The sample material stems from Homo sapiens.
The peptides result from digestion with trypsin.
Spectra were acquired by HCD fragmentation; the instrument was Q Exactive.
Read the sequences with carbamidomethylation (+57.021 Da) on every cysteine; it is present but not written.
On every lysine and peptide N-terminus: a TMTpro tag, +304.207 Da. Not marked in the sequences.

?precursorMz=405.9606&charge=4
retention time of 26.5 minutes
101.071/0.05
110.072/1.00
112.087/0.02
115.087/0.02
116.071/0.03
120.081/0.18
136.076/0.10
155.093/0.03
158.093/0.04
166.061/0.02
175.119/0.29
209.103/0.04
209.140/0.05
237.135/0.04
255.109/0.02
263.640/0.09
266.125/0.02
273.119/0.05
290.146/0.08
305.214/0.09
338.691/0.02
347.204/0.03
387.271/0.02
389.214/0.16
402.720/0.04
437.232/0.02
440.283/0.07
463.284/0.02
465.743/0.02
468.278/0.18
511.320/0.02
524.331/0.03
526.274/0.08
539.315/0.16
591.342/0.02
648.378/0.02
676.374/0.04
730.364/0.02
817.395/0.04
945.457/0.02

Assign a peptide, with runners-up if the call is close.
YAHQSGFHVDR
Assignment confidence: 0.99

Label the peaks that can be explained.
101.071 is Imm-Q, 110.072 is Imm-H, 112.087 is Imm-R-17, 120.081 is Imm-F, 136.076 is Imm-Y, 158.093 is y1-17, 175.119 is y1, 209.103 is AH internal, 209.140 is HV-28 internal, 237.135 is HV internal, 263.640 is y4^2+, 266.125 is HQ internal, 273.119 is y2-17, 290.146 is y2, 305.214 is whole tag, 338.691 is b3^2+, 389.214 is y3, 402.720 is b4^2+, 437.232 is b5-18^2+, 440.283 is a1, 465.743 is b6-18^2+, 468.278 is b1, 511.320 is a2, 526.274 is y4, 539.315 is b2, 648.378 is a3, 676.374 is b3, 730.364 is y6, 817.395 is y7, 945.457 is y8

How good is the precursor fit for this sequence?
Calculated m/z 405.9605 implies an error of +0.2 ppm.